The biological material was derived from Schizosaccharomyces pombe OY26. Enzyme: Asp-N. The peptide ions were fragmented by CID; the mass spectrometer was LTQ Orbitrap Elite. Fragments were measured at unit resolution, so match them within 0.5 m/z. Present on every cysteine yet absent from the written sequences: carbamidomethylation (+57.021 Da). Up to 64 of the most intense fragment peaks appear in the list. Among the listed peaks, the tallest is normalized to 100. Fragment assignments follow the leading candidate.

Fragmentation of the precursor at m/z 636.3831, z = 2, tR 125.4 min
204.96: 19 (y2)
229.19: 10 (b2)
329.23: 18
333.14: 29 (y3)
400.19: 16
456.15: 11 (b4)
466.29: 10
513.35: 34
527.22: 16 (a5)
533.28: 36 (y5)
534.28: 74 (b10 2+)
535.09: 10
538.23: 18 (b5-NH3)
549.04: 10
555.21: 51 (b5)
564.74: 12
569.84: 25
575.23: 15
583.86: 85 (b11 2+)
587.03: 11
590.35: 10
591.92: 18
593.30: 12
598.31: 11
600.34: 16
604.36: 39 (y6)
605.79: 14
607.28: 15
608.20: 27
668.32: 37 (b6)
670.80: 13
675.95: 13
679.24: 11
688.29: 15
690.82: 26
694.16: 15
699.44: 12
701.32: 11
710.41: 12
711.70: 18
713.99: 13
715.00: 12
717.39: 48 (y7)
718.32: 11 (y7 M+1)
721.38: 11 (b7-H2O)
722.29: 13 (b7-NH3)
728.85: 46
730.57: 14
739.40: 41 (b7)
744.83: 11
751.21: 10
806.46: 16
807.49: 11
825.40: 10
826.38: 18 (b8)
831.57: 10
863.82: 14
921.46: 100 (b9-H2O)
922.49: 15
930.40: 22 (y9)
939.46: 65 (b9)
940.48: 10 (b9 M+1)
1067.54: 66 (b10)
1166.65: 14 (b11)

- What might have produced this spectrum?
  {"DLINVLASIKVS": 0.99}

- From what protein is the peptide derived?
  Protein sey1 (sey1, Q9UTE0), residues 585 to 596.

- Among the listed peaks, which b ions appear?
  b2, b4, b5, b6, b7, b8, b9, b10 and b11.